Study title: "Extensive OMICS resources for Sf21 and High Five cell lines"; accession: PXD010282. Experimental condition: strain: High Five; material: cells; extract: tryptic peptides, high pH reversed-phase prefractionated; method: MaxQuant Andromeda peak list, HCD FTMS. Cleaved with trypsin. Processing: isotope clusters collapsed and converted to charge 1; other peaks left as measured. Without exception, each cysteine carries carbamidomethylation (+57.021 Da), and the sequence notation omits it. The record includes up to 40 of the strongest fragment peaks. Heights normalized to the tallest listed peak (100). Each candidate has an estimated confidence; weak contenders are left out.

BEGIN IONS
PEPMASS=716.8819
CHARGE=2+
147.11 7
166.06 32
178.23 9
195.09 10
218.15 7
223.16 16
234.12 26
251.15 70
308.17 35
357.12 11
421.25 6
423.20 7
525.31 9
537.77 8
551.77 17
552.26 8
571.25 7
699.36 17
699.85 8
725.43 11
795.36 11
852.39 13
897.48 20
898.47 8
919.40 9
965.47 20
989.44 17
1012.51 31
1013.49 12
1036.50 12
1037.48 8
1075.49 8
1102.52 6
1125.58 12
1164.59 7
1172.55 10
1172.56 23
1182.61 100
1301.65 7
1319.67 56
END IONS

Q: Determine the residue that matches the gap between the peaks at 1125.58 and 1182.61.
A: The spacing comes out at 57.03. That corresponds to glycine (G), residue mass 57.02.

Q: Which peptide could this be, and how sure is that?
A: IHGLN[Deamidated]GDSIGHLAK
Confidence: 95%

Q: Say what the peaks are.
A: 1182.61 is y12; 251.15 is b2; 1319.67 is y13; 308.17 is b3; 1012.51 is y10; 965.47 is b10; 897.48 is y9; 551.77 is b11 2+; 223.16 is a2; 1125.58 is y11; 795.36 is b8; 725.43 is y7; 195.09 is int. HG; 525.31 is y5; 218.15 is y2; 423.20 is int. HGLN[Deamidated]; 1301.65 is y13-H2O; 1164.59 is y12-H2O; 147.11 is y1; 1102.52 is b11; 421.25 is b4

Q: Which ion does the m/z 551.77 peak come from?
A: m/z 551.77 = b11 2+; the first 11 residues (IHGLNGDSIGH), charge 2+.

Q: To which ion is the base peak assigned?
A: m/z 1182.61 is due to y12, that is, the last 12 residues (GLNGDSIGHLAK), charge 1+.

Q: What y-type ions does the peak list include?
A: y1, y2, y5, y7, y9, y10, y11, y12 and y13.

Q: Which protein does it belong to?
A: Transcriptional regulator ATRX homolog isoform X1 (LOC113495805, A0A7E5VQI4, Trichoplusia ni), residues 900 to 913; it is shared, with other genes numbering 1.